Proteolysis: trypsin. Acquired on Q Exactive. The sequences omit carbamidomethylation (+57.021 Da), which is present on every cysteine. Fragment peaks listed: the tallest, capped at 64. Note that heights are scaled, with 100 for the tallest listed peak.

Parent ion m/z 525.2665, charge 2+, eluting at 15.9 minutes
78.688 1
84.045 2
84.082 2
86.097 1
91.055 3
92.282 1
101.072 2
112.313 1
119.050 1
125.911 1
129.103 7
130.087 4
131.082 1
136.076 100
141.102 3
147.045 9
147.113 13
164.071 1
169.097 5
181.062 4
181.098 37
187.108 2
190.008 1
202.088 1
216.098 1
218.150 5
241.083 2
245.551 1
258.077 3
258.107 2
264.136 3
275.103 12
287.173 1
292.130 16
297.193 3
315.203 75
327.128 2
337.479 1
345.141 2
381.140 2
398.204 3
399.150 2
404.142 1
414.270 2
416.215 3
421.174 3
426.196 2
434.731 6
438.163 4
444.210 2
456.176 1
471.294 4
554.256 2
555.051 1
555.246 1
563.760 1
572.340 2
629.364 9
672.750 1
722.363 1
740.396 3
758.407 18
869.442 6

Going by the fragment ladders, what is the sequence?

The neutral mass calculated from the precursor m/z 525.2665 and charge 2+ is 1048.518 Da.

y series read C-terminus first; origin at water plus a proton (19.018):
y1 147.113: +128.095 = K
y2 218.150: +71.037 = A
y3 315.203: +97.053 = P
y4 414.270: +99.067 = V
y5 471.294: +57.024 = G
y6 572.340: +101.046 = T
y7 629.364: +57.024 = G
y8 758.407: +129.043 = E
Taking the last y ion from MH+ leaves 291.12 = a gap that could be Q + Y

b ladder, starting at 1.007 for a proton, read from the N-terminus:
b2 292.130: +291.123 = a gap that could be Q + Y
b3 421.174: +129.044 = E

Combined: [291.123 Da]EGTGVPAK. These steps give only the mass of each gap.

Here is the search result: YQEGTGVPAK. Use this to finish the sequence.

Gap 291.123 -> YQ (291.122)
Whole peptide: calculated 1048.519 Da, measured 1048.518.

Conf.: confident
What each peak is: imm E-H2O 84.045 | imm K-NH3 84.082 | imm Q 101.072 | y(1)-H2O 129.103 | y(1)-NH3 130.087 | imm Y 136.076 | int. PA-CO 141.102 | y(1) 147.113 | int. PA 169.097 | int. GTG 216.098 | y(2) 218.150 | int. QE 258.107 | a(2) 264.136 | b(2)-NH3 275.103 | b(2) 292.130 | y(3)-H2O 297.193 | y(3) 315.203 | int. EGTG 345.141 | b(3)-NH3 404.142 | y(4) 414.270 | b(3) 421.174 | y(9)-H2O^2+ 434.731 | y(5) 471.294 | y(6) 572.340 | y(7) 629.364 | y(8)-H2O 740.396 | y(8) 758.407 | y(9)-NH3 869.442